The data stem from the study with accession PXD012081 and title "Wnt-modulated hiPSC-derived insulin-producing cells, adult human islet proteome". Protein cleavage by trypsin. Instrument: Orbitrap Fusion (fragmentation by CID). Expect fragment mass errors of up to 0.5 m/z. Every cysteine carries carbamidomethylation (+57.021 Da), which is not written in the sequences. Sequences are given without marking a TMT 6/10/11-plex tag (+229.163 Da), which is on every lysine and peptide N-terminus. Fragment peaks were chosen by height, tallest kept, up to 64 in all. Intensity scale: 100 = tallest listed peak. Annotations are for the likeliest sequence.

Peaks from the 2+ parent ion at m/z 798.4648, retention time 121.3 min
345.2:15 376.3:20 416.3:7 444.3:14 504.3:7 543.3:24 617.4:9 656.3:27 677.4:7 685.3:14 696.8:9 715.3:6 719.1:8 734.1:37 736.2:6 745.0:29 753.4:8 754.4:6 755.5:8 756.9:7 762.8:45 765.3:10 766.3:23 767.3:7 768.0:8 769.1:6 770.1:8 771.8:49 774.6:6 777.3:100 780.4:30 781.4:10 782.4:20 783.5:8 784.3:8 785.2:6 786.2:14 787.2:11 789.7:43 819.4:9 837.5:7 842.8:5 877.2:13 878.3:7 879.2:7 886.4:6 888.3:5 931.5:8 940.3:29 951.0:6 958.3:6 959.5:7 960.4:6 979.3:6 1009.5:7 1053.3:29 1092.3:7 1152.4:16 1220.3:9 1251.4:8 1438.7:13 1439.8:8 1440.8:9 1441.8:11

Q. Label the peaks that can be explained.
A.
345.2 → b1
376.3 → y1
416.3 → a2
444.3 → b2
504.3 → y2
543.3 → b3
617.4 → y3
656.3 → b4
777.3 → y4
789.7 → precursor-H2O^2
819.4 → b5
940.3 → y5
979.3 → b6
1053.3 → y6
1092.3 → b7
1152.4 → y7
1251.4 → y8

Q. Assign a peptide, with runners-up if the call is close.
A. DVVLYCLQK, very strong, 99%

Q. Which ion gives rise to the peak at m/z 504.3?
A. The identity of the m/z 504.3 peak is y2: the last 2 residues (QK), charge 1+.

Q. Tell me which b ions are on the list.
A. b1, b2, b3, b4, b5, b6 and b7.